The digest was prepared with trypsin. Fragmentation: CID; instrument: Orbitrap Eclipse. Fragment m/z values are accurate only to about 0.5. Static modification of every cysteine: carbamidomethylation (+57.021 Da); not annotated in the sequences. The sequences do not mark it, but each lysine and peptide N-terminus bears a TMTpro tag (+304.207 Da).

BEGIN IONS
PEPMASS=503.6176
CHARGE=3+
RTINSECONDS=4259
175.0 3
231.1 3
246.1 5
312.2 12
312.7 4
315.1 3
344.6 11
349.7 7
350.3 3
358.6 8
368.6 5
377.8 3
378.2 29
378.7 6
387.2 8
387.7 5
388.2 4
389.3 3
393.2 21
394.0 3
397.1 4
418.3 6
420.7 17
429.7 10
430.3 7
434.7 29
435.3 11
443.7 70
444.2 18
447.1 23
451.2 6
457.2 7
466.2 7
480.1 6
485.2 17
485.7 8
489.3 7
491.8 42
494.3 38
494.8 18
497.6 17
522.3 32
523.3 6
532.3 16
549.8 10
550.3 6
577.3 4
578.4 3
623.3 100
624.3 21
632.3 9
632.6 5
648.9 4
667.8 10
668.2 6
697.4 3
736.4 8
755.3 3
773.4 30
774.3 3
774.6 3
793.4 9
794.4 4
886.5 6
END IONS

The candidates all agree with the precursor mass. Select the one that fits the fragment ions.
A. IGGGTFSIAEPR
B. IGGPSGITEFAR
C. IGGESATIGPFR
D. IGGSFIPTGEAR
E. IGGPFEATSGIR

Answer: B (IGGPSGITEFAR). Ion types: b and y; matched: 4 for A, 15 for B, 4 for C, 5 for D and 4 for E.

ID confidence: very high, 99%
Peaks accounted for: 246.1 is y2+ | 312.2 is y5++ | 368.6 is y6++ | 387.2 is b6++ | 393.2 is y3+ | 394.0 is y3+ M+1 | 397.1 is y7++ | 418.3 is b1+ | 434.7 is b7-H2O++ | 443.7 is b7++ | 489.3 is y9++ | 494.3 is b8++ | 522.3 is y4+ | 523.3 is y4+ M+1 | 532.3 is b3+ | 549.8 is b9-H2O++ | 623.3 is y5+ | 624.3 is y5+ M+1 | 632.3 is b10++ | 667.8 is b11++ | 736.4 is y6+ | 773.4 is b6+ | 774.3 is b6+ M+1 | 793.4 is y7+ | 794.4 is y7+ M+1 | 886.5 is b7+